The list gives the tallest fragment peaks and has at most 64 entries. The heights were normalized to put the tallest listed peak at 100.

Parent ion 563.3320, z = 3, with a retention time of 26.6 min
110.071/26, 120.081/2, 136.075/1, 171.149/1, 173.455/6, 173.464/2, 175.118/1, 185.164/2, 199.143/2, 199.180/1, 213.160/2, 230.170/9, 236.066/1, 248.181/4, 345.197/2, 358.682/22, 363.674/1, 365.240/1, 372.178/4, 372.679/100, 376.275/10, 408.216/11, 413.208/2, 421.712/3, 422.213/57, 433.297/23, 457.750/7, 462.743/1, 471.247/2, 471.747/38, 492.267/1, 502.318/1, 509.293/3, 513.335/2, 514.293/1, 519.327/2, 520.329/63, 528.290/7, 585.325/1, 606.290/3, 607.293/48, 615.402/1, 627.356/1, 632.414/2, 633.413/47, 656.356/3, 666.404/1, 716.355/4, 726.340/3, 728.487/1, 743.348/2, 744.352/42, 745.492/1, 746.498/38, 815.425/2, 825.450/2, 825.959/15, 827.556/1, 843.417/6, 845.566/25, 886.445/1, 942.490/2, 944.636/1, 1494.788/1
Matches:
* [TMT6plex]-DFDHVVLLSGK[TMT6plex] - 99%
Intensity explained: 84%
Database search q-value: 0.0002
Observed mass: 1686.974 Da
What each peak is: 110.07 (immonium H) | 120.08 (immonium F) | 171.15 (int(VV-28)) | 185.16 (int(VL-28)) | 199.14 (int(VV)) | 213.16 (int(VL)) | 230.17 (whole tag) | 345.20 (b1) | 363.67 (b4-18(2+)) | 365.24 (y5-17(2+)) | 372.68 (b4(2+)) | 376.28 (y1) | 413.21 (b5-18(2+)) | 422.21 (b5(2+)) | 433.30 (y2) | 462.74 (b6-18(2+)) | 471.75 (b6(2+)) | 492.27 (b2) | 502.32 (y3-18) | 520.33 (y3) | 528.29 (b7(2+)) | 607.29 (b3) | 615.40 (y4-18) | 633.41 (y4) | 716.36 (a4) | 726.34 (b4-18) | 728.49 (y5-18) | 744.35 (b4) | 746.50 (y5) | 815.43 (a5) | 827.56 (y6-18) | 843.42 (b5) | 845.57 (y6) | 942.49 (b6) | 944.64 (y7)

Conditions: The sample is from Homo sapiens. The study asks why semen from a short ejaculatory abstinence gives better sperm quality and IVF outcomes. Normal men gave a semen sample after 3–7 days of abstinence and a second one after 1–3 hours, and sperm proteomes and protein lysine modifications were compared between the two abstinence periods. Enzyme used for proteolysis: trypsin. Instrument: Orbitrap Fusion, HCD.